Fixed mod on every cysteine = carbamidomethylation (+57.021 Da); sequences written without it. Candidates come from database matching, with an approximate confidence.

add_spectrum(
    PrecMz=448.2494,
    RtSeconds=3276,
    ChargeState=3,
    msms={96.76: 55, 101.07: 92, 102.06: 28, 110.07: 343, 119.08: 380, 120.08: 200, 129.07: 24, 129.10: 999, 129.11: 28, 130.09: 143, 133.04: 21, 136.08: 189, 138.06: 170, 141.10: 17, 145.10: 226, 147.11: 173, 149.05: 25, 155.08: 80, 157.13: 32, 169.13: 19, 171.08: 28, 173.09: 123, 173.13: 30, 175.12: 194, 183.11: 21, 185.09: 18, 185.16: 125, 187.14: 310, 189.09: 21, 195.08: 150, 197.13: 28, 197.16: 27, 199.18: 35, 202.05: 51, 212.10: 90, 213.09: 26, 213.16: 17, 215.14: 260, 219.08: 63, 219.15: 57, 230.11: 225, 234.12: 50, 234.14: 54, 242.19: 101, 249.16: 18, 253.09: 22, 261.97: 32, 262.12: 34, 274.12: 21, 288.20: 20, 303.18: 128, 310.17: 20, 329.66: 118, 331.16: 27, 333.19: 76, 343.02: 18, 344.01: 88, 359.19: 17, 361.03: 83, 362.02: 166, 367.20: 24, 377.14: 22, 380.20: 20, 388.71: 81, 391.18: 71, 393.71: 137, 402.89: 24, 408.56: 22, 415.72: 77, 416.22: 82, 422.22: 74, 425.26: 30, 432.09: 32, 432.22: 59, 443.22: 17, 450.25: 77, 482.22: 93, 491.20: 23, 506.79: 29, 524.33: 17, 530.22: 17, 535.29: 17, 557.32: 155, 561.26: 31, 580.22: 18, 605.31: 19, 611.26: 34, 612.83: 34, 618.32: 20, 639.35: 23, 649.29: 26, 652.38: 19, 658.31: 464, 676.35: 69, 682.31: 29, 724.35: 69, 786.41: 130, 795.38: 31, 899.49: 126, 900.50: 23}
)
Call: TQTIIKPEEQR
Estimated confidence: confident, 99%
PTMs: none; Molecular formula: C57H99N17O20; Calculated mass: 1341.7252 Da; Protein: Uncharacterized protein (TRIADDRAFT_57860, B3S1R7); Neutral mass: 1341.726 Da; Order taken from the database: T1-Q2
Peaks accounted for: y1 175.12, y2 303.18, y3 432.22, y4 561.26, y5 658.31, y5++ 329.66, y6 786.41, y6++ 393.71, y7 899.49, y7++ 450.25, y8++ 506.79, y9++ 557.32, b2 230.11, b3 331.16, y10-NH3++ 612.83, b2-H2O 212.10, b2-NH3 213.09, immonium Q 101.07, immonium E 102.06, immonium R 129.11

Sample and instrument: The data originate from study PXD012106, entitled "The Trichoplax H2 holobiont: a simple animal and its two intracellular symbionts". The biological material was derived from Trichoplax sp. H2. Sample details: material: whole animals. Enzymatic digestion was performed using trypsin. The measurements used Q Exactive as the mass spectrometer and HCD for fragmentation.